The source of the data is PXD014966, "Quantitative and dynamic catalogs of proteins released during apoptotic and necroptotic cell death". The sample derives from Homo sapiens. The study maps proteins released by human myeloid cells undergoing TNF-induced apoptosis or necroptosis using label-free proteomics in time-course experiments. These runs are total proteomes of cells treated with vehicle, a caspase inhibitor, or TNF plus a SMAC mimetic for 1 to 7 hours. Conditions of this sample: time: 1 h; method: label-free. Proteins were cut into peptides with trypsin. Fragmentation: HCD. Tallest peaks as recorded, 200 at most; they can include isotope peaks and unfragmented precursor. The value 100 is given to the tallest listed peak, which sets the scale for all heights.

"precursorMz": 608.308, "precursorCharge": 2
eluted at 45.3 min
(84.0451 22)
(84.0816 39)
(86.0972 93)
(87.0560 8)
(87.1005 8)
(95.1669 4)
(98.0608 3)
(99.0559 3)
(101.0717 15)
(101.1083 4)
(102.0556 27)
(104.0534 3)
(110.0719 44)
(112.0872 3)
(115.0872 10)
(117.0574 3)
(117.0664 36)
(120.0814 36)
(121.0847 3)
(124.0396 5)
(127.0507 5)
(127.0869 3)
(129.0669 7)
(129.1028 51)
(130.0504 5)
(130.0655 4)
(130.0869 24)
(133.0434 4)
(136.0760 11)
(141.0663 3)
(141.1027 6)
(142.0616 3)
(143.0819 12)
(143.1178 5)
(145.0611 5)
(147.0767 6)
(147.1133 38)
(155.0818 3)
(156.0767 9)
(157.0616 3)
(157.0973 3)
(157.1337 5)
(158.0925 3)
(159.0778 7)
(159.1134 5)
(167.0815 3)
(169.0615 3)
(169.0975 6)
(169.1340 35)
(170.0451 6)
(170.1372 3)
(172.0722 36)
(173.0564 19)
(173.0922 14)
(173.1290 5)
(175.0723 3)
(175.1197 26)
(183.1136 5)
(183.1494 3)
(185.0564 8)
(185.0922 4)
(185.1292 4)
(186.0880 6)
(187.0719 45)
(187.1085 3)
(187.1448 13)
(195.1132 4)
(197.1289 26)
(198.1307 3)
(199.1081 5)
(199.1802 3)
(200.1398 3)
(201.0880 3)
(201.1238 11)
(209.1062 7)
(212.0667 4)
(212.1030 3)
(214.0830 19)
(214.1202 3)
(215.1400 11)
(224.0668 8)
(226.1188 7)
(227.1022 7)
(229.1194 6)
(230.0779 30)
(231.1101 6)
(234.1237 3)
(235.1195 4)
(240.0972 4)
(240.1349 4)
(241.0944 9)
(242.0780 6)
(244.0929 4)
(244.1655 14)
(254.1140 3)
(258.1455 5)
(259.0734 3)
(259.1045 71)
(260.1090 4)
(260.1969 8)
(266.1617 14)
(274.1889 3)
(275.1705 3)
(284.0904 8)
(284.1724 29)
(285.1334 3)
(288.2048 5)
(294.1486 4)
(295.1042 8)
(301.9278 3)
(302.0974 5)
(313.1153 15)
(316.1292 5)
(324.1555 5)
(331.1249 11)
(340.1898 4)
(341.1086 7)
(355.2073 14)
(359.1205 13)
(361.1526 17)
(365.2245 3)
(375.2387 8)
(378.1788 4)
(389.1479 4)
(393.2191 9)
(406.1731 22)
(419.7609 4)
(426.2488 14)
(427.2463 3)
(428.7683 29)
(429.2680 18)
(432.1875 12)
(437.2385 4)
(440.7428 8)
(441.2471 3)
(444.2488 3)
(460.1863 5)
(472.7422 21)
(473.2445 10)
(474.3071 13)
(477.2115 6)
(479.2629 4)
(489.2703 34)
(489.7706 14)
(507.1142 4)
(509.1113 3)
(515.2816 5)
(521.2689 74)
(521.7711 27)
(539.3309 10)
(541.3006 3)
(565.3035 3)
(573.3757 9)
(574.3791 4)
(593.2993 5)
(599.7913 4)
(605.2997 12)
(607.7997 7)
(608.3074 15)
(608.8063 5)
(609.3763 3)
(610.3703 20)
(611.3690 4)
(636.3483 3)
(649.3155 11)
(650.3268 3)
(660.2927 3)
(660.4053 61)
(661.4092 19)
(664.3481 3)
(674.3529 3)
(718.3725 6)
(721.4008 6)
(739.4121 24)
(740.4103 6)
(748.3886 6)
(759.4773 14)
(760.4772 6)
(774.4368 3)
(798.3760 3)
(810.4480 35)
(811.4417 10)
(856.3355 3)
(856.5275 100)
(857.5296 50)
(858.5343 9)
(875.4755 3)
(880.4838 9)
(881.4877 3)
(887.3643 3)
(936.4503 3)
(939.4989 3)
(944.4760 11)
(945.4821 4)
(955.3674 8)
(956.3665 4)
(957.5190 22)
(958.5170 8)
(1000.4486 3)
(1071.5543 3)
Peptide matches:
#1 [Carbamidomethyl]-SNFAEALAAHK: 85%
Modifications: carbamidomethylation on the N-terminus
Chemical formula: C53H82N16O17
Explained intensity: 36%
Bonds covered: 10 of 10
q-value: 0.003
Source protein: Protein disulfide-isomerase (P4HB, P07237)
Peak annotations: 84.0451 immonium E-H2O; 84.0816 immonium K-NH3; 86.0972 immonium L/I; 87.0560 immonium N; 87.1005 immonium L/I isotope; 101.1083 immonium K; 102.0556 immonium E; 110.0719 immonium H; 117.0664 a1; 120.0814 immonium F; 121.0847 immonium F isotope; 129.1028 y1-H2O; 130.0869 y1-NH3; 145.0611 b1; 147.1133 y1; 231.1101 a2; 241.0944 b2-H2O; 242.0780 b2-NH3; 259.1045 b2; 260.1090 b2 isotope; 266.1617 y2-H2O; 284.1724 y2; 355.2073 y3; 378.1788 a3; 389.1479 b3-NH3; 406.1731 b3; 426.2488 y4; 460.1863 b4-NH3; 477.2115 b4; 479.2629 y9++; 539.3309 y5; 608.3074 prec++; 608.8063 prec++ isotope; 610.3703 y6; 611.3690 y6 isotope; 721.4008 y7-H2O; 739.4121 y7; 740.4103 y7 isotope; 810.4480 y8; 939.4989 y9-H2O; 957.5190 y9; 958.5170 y9 isotope; 1071.5543 y10